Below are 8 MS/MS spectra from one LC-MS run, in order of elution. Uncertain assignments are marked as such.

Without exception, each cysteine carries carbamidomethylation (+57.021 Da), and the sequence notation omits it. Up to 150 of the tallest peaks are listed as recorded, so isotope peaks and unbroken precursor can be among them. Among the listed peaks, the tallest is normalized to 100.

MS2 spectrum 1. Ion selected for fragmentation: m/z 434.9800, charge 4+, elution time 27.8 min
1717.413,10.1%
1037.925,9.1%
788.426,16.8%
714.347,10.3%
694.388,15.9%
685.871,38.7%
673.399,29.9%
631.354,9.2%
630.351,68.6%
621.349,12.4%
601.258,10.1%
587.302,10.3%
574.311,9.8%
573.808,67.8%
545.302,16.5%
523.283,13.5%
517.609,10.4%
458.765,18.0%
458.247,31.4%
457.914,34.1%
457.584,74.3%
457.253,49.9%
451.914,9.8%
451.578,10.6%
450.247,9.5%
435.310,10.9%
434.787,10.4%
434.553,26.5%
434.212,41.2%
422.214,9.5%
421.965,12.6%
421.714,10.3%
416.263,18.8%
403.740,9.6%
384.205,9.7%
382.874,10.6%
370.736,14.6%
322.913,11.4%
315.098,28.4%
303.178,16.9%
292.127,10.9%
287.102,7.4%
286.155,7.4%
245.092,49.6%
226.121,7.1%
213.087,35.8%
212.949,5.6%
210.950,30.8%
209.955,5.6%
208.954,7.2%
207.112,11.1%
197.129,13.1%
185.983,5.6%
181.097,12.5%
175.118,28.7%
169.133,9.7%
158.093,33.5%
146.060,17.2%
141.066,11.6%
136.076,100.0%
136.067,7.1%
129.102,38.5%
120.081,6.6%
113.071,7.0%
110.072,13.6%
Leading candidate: NAYQLTEKDKEIQR as its M+1 isotope
How sure: very likely, 90%
Mods: none
Molecular formula: C74H122N22O26
Ion assignments: 175.12 y1, 303.18 y2, 416.26 y3, 545.30 y4, 673.40 y5, 788.43 y6, 458.77 y7++, 523.28 y8++, 573.81 y9++, 382.87 y9+++, 630.35 y10++, 694.39 y11++, 517.61 y12+++, 286.16 y2-NH3, 450.25 y7-NH3++, 621.35 y10-H2O++, 685.87 y11-NH3++, 587.30 b10-H2O++, 158.09 a2, 292.13 int(YQ), 136.08 imm. Y, 574.31 y9++ 13C

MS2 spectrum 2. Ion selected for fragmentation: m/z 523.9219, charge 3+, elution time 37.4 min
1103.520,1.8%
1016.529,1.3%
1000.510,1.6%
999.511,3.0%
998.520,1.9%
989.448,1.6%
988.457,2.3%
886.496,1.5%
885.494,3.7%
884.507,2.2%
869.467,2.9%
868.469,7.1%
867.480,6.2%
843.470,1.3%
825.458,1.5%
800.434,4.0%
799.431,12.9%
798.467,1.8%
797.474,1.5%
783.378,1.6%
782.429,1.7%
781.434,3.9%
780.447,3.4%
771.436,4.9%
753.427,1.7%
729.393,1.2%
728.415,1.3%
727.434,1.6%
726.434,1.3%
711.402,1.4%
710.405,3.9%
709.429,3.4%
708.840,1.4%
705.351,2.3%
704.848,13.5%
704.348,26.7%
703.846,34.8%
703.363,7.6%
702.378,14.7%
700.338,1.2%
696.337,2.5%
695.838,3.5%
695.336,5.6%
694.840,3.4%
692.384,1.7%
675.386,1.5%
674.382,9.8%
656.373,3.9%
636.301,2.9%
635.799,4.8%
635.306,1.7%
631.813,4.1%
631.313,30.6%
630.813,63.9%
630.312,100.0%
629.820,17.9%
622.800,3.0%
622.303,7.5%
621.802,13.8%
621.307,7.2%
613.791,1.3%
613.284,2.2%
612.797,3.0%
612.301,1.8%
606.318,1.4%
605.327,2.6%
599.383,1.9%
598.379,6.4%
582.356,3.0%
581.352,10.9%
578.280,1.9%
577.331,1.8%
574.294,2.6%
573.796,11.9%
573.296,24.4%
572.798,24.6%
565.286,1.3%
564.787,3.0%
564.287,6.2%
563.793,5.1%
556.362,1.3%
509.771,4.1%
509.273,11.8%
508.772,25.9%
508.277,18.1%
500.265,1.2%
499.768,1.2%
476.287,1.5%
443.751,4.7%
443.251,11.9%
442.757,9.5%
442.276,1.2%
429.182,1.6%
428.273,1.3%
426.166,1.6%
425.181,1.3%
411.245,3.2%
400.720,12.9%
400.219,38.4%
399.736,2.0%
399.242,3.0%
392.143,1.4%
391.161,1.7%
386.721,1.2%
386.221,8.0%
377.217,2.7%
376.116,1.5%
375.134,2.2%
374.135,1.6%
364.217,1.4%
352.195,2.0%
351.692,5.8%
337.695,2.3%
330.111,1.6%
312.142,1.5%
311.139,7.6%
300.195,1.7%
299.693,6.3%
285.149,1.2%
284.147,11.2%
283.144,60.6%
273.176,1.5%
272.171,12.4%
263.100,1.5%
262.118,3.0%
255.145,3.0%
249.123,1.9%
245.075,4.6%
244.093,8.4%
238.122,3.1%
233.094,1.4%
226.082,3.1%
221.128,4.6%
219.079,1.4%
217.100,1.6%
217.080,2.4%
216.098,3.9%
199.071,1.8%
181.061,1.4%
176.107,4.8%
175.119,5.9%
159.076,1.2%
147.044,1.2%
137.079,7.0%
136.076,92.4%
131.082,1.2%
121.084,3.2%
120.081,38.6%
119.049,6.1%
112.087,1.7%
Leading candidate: YFN[Deamidated]EMSAQGLRPR
How sure: toss-up, 50%
Next best: YFNEMSAQ[Deamidated]GLRPR - toss-up, 45%
The fragments leave the site open.
Ion assignments, taking the likeliest candidate: 175.12 y1, 272.17 y2, 428.27 y3, 598.38 y5, 299.69 y5++, 726.43 y6, 797.47 y7, 399.24 y7++, 884.51 y8, 442.76 y8++, 508.28 y9++, 572.80 y10++, 630.31 y11++, 703.85 y12++, 311.14 b2, 426.17 b3, 255.15 y2-NH3, 411.25 y3-NH3, 581.35 y5-NH3, 780.45 y7-NH3, 867.48 y8-NH3, 998.52 y9-NH3, 499.77 y9-NH3++, 563.79 y10-H2O++, 564.29 y10-NH3++, 621.31 y11-H2O++, 621.80 y11-NH3++, 694.84 y12-H2O++, 695.34 y12-NH3++, 283.14 a2, 131.08 int(SA-CO), 159.08 int(SA), 217.08 int(N[Deamidated]E-CO), 219.08 int(MS), 245.08 int(N[Deamidated]E), 374.14 int(FN[Deamidated]E-H2O), 376.12 int(N[Deamidated]EM), 392.14 int(FN[Deamidated]E), 112.09 imm. R-NH3, 120.08 imm. F, 136.08 imm. Y, 121.08 imm. F 13C, 137.08 imm. Y 13C, 273.18 y2 13C, 284.15 a2 13C, 285.15 a2 13C2, 300.20 y5++ 13C, 312.14 b2 13C, 564.79 y10-NH3++ 13C, 565.29 y10-NH3++ 13C2, 573.30 y10++ 13C, 573.80 y10++ 13C2, 574.29 y10++ 13C3, 582.36 y5-NH3 13C, 599.38 y5 13C, 622.30 y11-NH3++ 13C, 622.80 y11-NH3++ 13C2, 630.81 y11++ 13C, 631.31 y11++ 13C2, 631.81 y11++ 13C3, 695.84 y12-NH3++ 13C, 696.34 y12-NH3++ 13C2, 704.35 y12++ 13C, 704.85 y12++ 13C2, 705.35 y12++ 13C3

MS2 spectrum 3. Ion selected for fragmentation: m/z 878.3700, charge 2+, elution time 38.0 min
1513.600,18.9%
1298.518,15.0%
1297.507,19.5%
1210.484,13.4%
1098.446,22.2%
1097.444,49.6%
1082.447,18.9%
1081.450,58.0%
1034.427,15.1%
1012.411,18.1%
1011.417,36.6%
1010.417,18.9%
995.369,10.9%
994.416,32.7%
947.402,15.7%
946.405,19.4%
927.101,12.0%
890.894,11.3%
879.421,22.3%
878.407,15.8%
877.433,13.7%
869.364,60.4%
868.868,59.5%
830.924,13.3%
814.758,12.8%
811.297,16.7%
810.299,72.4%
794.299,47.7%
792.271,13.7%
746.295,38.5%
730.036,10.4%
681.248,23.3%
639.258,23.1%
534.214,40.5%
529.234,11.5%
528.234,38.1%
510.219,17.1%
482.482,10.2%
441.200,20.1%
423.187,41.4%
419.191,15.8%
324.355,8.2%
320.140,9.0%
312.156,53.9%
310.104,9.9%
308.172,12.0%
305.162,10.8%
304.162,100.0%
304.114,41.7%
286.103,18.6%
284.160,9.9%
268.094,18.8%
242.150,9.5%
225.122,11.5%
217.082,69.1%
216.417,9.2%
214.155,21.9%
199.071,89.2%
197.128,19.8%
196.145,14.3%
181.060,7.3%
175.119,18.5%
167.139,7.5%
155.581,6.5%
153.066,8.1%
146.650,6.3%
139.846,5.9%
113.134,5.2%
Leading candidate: QLSESESSLEMDDER as its M+1 isotope
How sure: very likely, 85%
Mods: none
Molecular formula: C68H111N19O33S
Ion assignments: 175.12 y1, 304.16 y2, 419.19 y3, 534.21 y4, 794.30 y6, 994.42 y8, 1081.45 y9, 1210.48 y10, 1297.51 y11, 1513.60 y13, 242.15 b2, 225.12 b2-NH3, 312.16 b3-NH3, 441.20 b4-NH3, 528.23 b5-NH3, 214.16 a2, 868.87 p-H2O++, 199.07 int(SE-H2O), 217.08 int(SE), 286.10 int(SES-H2O), 304.11 int(SES), 305.16 y2 13C, 529.23 b5-NH3 13C, 869.36 p-H2O++ 13C, 1082.45 y9 13C, 1298.52 y11 13C

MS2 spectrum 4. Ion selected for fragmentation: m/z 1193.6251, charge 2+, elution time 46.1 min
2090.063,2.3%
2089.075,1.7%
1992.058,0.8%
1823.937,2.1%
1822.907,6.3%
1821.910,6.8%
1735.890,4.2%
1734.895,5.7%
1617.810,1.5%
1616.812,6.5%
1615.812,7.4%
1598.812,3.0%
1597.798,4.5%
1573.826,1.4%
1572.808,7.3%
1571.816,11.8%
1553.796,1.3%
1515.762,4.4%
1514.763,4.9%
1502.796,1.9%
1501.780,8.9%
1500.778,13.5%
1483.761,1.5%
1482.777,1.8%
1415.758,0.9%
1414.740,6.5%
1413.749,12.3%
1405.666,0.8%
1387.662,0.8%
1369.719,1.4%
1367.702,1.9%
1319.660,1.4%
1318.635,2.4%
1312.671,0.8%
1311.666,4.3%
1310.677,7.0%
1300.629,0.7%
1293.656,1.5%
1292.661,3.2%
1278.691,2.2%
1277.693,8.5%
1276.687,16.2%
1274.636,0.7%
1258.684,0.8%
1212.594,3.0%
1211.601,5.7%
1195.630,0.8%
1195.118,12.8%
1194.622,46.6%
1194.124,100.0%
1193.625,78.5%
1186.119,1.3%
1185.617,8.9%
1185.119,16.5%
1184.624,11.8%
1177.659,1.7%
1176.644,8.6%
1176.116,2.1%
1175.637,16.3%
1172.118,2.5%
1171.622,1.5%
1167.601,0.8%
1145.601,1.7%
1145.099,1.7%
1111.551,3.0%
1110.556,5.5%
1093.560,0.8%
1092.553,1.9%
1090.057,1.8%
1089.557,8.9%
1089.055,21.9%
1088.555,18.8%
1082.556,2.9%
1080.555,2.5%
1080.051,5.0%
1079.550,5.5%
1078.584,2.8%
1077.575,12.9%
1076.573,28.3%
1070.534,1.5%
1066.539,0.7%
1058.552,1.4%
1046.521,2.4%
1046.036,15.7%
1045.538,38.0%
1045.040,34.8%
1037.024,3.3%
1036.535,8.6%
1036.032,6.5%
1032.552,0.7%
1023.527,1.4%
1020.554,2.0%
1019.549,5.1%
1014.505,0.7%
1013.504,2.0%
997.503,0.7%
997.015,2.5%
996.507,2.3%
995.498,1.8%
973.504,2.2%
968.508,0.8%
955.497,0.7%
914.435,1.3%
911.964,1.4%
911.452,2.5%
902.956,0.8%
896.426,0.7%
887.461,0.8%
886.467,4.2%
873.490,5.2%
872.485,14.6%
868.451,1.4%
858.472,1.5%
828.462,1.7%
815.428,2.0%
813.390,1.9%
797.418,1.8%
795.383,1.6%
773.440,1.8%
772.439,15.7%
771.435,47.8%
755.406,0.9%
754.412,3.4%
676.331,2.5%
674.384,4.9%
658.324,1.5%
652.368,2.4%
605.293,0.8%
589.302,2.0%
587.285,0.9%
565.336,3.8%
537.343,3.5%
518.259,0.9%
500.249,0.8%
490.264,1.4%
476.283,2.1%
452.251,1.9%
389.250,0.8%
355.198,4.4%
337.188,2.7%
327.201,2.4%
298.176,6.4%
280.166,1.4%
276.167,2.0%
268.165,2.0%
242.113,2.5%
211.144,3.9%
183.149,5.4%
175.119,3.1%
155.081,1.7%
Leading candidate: PISPGLSYASHTVGFTPPTSLTR
How sure: near certain, 99%
Mods: none
Molecular formula: C108H168N28O33
Ion assignments: 175.12 y1, 276.17 y2, 389.25 y3, 476.28 y4, 674.38 y6, 771.44 y7, 872.49 y8, 1019.55 y9, 1076.57 y10, 1175.64 y11, 1276.69 y12, 1413.75 y13, 1500.78 y14, 1571.82 y15, 1734.90 y16, 1821.91 y17, 911.45 y17++, 996.51 y19++, 2089.08 y20, 1045.04 y20++, 1088.56 y21++, 1145.10 y22++, 211.14 b2, 298.18 b3, 452.25 b5, 565.34 b6, 652.37 b7, 815.43 b8, 886.47 b9, 973.50 b10, 1110.56 b11, 1211.60 b12, 1310.68 b13, 1367.70 b14, 1514.76 b15, 1615.81 b16, 754.41 y7-NH3, 1258.68 y12-H2O, 1482.78 y14-H2O, 1483.76 y14-NH3, 1553.80 y15-H2O, 902.96 y17-NH3++, 1036.03 y20-H2O++, 1079.55 y21-H2O++, 280.17 b3-H2O, 797.42 b8-H2O, 868.45 b9-H2O, 955.50 b10-H2O, 1092.55 b11-H2O, 1292.66 b13-H2O, 1597.80 b16-H2O, 183.15 a2, 537.34 a6, 858.47 a9, 1082.56 a11, 1184.62 p-H2O++, 1193.63 p++, 155.08 int(PG), 242.11 int(SPG), 268.17 int(PGL), 355.20 int(ISPG), 518.26 int(PGLSY), 589.30 int(PGLSYA), 772.44 y7 13C, 773.44 y7 13C2, 873.49 y8 13C, 997.02 y19++ 13C, 1020.55 y9 13C, 1036.54 y20-H2O++ 13C, 1045.54 y20++ 13C, 1046.04 y20++ 13C2, 1077.58 y10 13C, 1078.58 y10 13C2, 1080.05 y21-H2O++ 13C, 1080.56 y21-H2O++ 13C2, 1089.06 y21++ 13C, 1089.56 y21++ 13C2, 1090.06 y21++ 13C3, 1093.56 b11-H2O 13C, 1111.55 b11 13C, 1145.60 y22++ 13C, 1176.64 y11 13C, 1185.12 p-H2O++ 13C, 1185.62 p-H2O++ 13C2, 1186.12 p-H2O++ 13C3, 1194.12 p++ 13C, 1194.62 p++ 13C2, 1195.12 p++ 13C3, 1212.59 b12 13C, 1277.69 y12 13C, 1278.69 y12 13C2, 1293.66 b13-H2O 13C, 1414.74 y13 13C, 1501.78 y14 13C, 1515.76 b15 13C, 1572.81 y15 13C, 1598.81 b16-H2O 13C, 1616.81 b16 13C, 1617.81 b16 13C2, 1735.89 y16 13C, 1822.91 y17 13C, 2090.06 y20 13C

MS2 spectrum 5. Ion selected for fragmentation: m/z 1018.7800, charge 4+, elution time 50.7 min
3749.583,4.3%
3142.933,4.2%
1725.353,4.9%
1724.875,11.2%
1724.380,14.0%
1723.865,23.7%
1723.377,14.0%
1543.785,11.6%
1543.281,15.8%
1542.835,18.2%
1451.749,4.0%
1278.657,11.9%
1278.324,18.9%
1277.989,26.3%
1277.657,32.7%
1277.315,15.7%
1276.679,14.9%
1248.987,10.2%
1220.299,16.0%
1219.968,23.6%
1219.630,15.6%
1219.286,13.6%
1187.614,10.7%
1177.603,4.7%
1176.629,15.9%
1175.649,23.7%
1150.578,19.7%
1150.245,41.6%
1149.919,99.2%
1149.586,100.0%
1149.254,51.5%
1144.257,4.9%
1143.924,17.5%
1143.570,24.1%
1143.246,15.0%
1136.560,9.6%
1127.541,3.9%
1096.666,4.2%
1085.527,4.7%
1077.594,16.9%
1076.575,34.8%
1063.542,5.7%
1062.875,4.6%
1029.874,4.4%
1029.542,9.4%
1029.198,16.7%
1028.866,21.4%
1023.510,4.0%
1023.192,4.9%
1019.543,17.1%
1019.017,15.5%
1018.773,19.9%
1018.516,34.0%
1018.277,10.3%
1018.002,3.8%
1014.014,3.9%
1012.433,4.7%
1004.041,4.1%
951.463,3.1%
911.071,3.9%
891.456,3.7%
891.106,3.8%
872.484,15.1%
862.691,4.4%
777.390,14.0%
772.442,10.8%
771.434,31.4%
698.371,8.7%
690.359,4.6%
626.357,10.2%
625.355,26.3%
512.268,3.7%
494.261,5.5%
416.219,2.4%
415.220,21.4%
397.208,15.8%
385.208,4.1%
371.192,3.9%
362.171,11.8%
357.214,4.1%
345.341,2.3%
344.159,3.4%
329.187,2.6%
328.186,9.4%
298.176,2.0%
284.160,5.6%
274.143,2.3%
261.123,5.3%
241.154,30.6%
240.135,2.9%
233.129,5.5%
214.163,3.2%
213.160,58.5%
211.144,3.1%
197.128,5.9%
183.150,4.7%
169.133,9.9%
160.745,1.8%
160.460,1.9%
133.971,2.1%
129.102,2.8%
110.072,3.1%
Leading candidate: [Acetyl]-TVSSPIPYTPSPSSSRPISPGLSYASHTVGFTPPTSLTR
How sure: toss-up, 60%
Ion assignments: 771.43 y7, 872.48 y8, 1076.58 y10, 1175.65 y11, 1276.68 y12, 1028.87 y30+++, 1723.38 y33++, 1149.25 y33+++, 1219.29 y35+++, 1277.32 y37+++, 698.37 y13-H2O++, 1018.77 p++++, 298.18 int(SPI), 344.16 int(PYT-H2O), 362.17 int(PYT), 371.19 int(VSSP), 385.21 int(SSPI), 397.21 int(TPPT), 110.07 imm. H, 772.44 y7 13C, 1019.02 p++++ 13C, 1029.20 y30+++ 13C, 1029.54 y30+++ 13C2, 1029.87 y30+++ 13C3, 1149.59 y33+++ 13C, 1149.92 y33+++ 13C2, 1150.25 y33+++ 13C3, 1219.63 y35+++ 13C, 1219.97 y35+++ 13C2, 1220.30 y35+++ 13C3, 1277.66 y37+++ 13C, 1277.99 y37+++ 13C2, 1278.32 y37+++ 13C3, 1723.87 y33++ 13C, 1724.38 y33++ 13C2, 1724.88 y33++ 13C3

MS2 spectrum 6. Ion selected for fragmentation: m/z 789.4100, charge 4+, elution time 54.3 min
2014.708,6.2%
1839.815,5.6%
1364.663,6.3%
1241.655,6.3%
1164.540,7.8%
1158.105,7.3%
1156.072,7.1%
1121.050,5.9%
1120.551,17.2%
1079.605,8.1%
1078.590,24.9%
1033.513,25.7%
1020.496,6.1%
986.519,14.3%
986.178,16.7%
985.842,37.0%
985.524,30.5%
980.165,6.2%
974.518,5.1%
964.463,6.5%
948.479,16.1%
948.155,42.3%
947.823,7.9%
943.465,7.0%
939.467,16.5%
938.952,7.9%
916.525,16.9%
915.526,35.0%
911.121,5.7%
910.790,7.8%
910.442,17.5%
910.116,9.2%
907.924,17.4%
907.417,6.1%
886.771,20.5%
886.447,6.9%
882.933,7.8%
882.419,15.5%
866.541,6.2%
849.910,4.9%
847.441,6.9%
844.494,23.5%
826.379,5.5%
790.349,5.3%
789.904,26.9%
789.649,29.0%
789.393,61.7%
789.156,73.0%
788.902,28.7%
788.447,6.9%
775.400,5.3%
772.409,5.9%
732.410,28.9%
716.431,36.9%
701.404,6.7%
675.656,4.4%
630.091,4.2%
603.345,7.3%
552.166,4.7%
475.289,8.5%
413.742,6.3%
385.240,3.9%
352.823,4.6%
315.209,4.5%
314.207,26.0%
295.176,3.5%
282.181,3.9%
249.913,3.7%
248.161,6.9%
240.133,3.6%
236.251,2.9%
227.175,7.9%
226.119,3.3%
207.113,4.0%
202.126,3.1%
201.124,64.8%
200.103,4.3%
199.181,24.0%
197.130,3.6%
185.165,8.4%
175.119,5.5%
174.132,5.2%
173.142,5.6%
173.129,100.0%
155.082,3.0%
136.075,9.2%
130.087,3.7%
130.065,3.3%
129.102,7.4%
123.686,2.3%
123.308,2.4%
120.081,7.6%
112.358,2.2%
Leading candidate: SLLLADLDKEEKEKDWYYAQLQNLTK
How sure: very likely, 90%
Mods: none
Molecular formula: C143H224N34O46
Ion assignments: 248.16 y2, 475.29 y4, 603.35 y5, 716.43 y6, 844.49 y7, 915.53 y8, 1078.59 y9, 1241.66 y10, 886.45 y21+++, 1364.66 y22++, 910.12 y22+++, 947.82 y23+++, 985.52 y24+++, 201.12 b2, 314.21 b3, 1120.55 b18++, 1156.07 b19++, 129.10 y1-H2O, 130.09 y1-NH3, 413.74 y7-H2O++, 1020.50 y16-NH3++, 173.13 a2, 199.18 int(LL-CO), 200.10 int(AQ), 227.18 int(LL), 136.08 imm. Y, 174.13 a2 13C, 202.13 b2 13C, 315.21 b3 13C, 916.53 y8 13C, 1121.05 b18++ 13C

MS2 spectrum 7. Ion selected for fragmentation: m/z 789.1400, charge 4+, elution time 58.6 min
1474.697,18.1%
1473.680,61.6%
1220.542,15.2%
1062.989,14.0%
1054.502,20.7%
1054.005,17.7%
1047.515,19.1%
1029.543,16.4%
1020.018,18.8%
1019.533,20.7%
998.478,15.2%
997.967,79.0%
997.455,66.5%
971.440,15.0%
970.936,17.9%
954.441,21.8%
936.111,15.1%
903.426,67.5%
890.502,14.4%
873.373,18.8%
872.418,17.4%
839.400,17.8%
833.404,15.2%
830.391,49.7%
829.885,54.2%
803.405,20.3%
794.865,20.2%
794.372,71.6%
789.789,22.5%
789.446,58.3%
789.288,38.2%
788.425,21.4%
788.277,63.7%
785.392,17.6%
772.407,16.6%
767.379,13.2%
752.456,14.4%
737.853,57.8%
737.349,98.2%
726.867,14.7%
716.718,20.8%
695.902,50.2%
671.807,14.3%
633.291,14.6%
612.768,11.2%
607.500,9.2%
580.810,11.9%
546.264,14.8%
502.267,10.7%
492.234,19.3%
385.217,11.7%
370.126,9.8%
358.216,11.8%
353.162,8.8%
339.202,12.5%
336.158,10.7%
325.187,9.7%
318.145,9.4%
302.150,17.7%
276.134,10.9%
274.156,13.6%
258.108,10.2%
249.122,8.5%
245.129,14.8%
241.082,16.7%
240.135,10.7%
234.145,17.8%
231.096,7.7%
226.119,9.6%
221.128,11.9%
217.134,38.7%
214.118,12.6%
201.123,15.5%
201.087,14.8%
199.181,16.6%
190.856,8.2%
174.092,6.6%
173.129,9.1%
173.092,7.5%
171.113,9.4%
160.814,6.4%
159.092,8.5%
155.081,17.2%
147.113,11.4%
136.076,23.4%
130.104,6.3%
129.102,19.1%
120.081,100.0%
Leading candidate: QAAFQSLGPFISTFANPSSSGQYFKEESK
How sure: very likely, 90%
Mods: none
Molecular formula: C143H209N35O46
Ion assignments: 147.11 y1, 234.15 y2, 492.23 y4, 767.38 y6, 1473.68 y13, 737.35 y13++, 794.37 y14++, 829.89 y15++, 903.43 y16++, 997.46 y18++, 1054.01 y19++, 546.26 b5, 633.29 b6, 803.41 b8, 1047.52 b10, 129.10 y1-H2O, 173.09 y3-H2O++, 302.15 y5-NH3++, 785.39 b8-H2O, 1019.53 a10, 155.08 int(GP), 171.11 int(LG), 173.13 int(SL-CO), 201.12 int(SL), 217.13 int(PF-CO), 221.13 int(TF-CO), 245.13 int(PF), 249.12 int(TF), 276.13 int(FQ), 120.08 imm. F, 136.08 imm. Y, 737.85 y13++ 13C, 830.39 y15++ 13C, 1054.50 y19++ 13C

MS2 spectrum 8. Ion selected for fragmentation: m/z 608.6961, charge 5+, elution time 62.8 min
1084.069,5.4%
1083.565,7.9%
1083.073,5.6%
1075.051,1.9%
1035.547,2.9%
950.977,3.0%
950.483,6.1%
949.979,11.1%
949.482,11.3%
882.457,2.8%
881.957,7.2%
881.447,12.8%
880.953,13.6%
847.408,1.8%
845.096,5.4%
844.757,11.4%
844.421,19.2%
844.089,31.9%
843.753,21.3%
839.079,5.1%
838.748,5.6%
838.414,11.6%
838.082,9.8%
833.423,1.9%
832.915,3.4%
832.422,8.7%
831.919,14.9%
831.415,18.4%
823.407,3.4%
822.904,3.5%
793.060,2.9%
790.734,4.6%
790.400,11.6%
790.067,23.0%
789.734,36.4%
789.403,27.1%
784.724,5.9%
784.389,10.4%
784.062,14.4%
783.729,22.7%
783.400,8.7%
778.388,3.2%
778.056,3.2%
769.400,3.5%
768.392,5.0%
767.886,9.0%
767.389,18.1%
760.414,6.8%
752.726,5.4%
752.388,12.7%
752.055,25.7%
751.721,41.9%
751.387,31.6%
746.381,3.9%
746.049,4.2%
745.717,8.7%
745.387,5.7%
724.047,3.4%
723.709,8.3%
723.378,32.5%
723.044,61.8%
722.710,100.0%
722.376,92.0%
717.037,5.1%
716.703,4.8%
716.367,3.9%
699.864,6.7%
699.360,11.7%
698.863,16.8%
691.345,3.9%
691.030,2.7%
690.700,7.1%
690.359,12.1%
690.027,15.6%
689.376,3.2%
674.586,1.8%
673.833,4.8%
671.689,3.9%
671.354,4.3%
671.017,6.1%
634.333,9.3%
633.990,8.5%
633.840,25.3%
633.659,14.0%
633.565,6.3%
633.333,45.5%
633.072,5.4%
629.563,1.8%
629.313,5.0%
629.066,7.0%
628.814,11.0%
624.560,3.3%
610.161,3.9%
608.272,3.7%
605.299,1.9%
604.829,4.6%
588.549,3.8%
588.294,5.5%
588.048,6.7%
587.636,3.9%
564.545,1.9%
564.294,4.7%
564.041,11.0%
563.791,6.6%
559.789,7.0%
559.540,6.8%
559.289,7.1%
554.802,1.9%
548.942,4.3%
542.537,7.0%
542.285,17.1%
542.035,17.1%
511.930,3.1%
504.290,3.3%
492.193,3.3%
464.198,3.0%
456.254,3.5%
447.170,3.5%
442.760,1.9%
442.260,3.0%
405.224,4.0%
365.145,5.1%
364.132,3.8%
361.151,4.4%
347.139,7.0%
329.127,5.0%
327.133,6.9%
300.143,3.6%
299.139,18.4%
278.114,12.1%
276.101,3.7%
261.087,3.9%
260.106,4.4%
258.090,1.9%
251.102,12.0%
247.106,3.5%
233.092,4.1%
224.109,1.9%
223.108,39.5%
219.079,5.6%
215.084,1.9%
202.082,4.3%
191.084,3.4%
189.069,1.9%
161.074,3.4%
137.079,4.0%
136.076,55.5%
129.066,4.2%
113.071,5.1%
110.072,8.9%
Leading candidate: AGMSYYNSPGLHVQHMGTSHGITRPSPR as its M+1 isotope
How sure: very likely, 90%
Mods: none
Molecular formula: C130H200N42O39S2
Ion assignments: 456.25 y4, 442.26 y8++, 604.83 y11++, 633.33 y12++, 698.86 y13++, 767.39 y14++, 511.93 y14+++, 831.42 y15++, 880.95 y16++, 587.64 y16+++, 949.48 y17++, 671.02 y18+++, 690.03 y19+++, 1083.07 y20++, 722.38 y20+++, 751.39 y21+++, 789.40 y22+++, 843.75 y23+++, 129.07 b2, 260.11 b3, 347.14 b4, 822.90 y15-NH3++, 329.13 b4-H2O, 492.19 b5-H2O, 161.07 int(GM-CO), 189.07 int(GM), 191.08 int(MS-CO), 202.08 int(NS), 219.08 int(MS), 223.11 int(SY-CO), 233.09 int(SY-H2O), 251.10 int(SY), 258.09 int(GMS-H2O), 276.10 int(GMS), 278.11 int(YN), 299.14 int(YY-CO), 327.13 int(YY), 365.15 int(YNS), 405.22 int(PGLH), 504.29 int(PGLHV), 110.07 imm. H, 136.08 imm. Y, 137.08 imm. Y 13C, 224.11 int(SY-CO) 13C, 300.14 int(YY-CO) 13C, 442.76 y8++ 13C, 633.84 y12++ 13C, 671.35 y18+++ 13C, 671.69 y18+++ 13C2, 690.36 y19+++ 13C, 699.36 y13++ 13C, 699.86 y13++ 13C2, 722.71 y20+++ 13C, 723.04 y20+++ 13C2, 723.38 y20+++ 13C3, 751.72 y21+++ 13C, 752.06 y21+++ 13C2, 752.39 y21+++ 13C3, 767.89 y14++ 13C, 768.39 y14++ 13C2, 789.73 y22+++ 13C, 790.07 y22+++ 13C2, 790.40 y22+++ 13C3, 823.41 y15-NH3++ 13C, 831.92 y15++ 13C, 832.42 y15++ 13C2, 844.09 y23+++ 13C, 844.42 y23+++ 13C2, 844.76 y23+++ 13C3, 881.45 y16++ 13C, 949.98 y17++ 13C, 950.48 y17++ 13C2, 950.98 y17++ 13C3, 1083.57 y20++ 13C, 1084.07 y20++ 13C2

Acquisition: The specimen is from Homo sapiens. Digestion of the proteins employed trypsin. These are HCD spectra.